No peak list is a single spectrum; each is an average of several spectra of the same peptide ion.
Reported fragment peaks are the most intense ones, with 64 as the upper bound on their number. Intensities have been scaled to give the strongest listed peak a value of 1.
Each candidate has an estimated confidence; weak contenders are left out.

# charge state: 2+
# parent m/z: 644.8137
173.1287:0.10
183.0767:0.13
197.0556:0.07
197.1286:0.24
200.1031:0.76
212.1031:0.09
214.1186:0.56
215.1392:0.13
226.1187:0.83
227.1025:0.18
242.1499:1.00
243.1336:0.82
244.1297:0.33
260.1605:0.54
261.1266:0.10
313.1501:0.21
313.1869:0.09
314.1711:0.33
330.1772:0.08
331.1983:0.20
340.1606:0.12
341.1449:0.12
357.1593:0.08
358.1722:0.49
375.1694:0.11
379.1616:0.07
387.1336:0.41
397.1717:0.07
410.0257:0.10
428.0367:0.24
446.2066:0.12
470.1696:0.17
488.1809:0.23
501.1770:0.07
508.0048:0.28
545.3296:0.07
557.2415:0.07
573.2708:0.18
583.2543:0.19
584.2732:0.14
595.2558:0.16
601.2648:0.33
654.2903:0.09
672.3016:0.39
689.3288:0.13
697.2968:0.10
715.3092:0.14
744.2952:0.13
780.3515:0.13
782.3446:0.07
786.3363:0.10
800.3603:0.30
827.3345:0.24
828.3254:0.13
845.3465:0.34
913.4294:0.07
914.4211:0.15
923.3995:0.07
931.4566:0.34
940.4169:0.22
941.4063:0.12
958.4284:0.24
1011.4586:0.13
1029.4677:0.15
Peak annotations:
260.1605,y2
331.1983,y3
545.3296,y5
931.4566,y8
244.1297,b3
358.1722,b4
584.2732,b6
744.2952,b7
845.3465,b8
958.4284,b9
1029.4677,b10
242.1499,y2-H2O
243.1336,y2-NH3
313.1869,y3-H2O
314.1711,y3-NH3
914.4211,y8-NH3
226.1187,b3-H2O
340.1606,b4-H2O
341.1449,b4-NH3
827.3345,b8-H2O
828.3254,b8-NH3
940.4169,b9-H2O
941.4063,b9-NH3
1011.4586,b10-H2O
330.1772,a4
197.1286,int. TL-H2O
200.1031,int. AQ
212.1031,int. NP
214.1186,int. VN
215.1392,int. TL
227.1025,int. PE
357.1593,int. C(+57.02)TL-H2O
375.1694,int. C(+57.02)TL
387.1336,int. PEC(+57.02)
446.2066,int. C(+57.02)TLA
488.1809,int. PEC(+57.02)T
501.1770,int. NPEC(+57.02)
601.2648,int. PEC(+57.02)TL
672.3016,int. PEC(+57.02)TLA
Sequence: GSVNPEC(+57.02)TLAQL
Certainty: confident
Explained intensity: 77%
Cleavages seen: 7 of 11
Protein: Isocitrate lyase (aceA, P0A9G6)
Protein positions: 37-48
Species: Escherichia coli
Residues the ladder does not order: G1-V3, P5-E6, Q11-L12

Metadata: Taxonomy: Escherichia coli. Ions fragmented via HCD.